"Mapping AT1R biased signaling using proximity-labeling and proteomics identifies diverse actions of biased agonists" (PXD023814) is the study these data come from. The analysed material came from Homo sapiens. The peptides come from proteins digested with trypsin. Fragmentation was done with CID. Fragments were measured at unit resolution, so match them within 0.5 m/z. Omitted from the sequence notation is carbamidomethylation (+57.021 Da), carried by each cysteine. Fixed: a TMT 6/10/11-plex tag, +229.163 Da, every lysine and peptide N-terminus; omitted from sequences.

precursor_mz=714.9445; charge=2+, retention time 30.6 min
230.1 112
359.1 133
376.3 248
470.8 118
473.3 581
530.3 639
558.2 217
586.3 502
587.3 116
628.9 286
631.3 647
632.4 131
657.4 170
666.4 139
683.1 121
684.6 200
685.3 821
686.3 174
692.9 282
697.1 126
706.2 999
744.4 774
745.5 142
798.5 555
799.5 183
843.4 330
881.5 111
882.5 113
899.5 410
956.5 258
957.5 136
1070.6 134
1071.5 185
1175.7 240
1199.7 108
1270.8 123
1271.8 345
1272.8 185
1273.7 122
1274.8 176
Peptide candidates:
1) ENLVLTGPK (prob. 0.99)
Mods: only the fixed ones
Formula: C59[13C]8H115N13[15N]2O18
Theoretical neutral mass: 1427.8754 Da
Precursor error: -0.6 ppm
Intensity explained: 74%
Bonds covered: 7 of 8
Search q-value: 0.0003
Protein: 3'-5' RNA helicase YTHDC2 (YTHDC2, Q9H6S0)
Location: 989-997
Protein's organism: Homo sapiens
Observed mass: 1427.874 Da
Stretches of unproven order: N2-L3
Peak assignments: b1 = 359.1; y1 = 376.3; y2 = 473.3; y3 = 530.3; a3 = 558.2; b3 = 586.3; b3 isotope = 587.3; y4 = 631.3; y4 isotope = 632.4; a4 = 657.4; b4 = 685.3; b4 isotope = 686.3; p-H2O(2+) = 706.2; y5 = 744.4; y5 isotope = 745.5; b5 = 798.5; b5 isotope = 799.5; y6 = 843.4; b6-H2O = 881.5; b6-NH3 = 882.5; b6 = 899.5; b7 or y7 = 956.5; y8 = 1070.6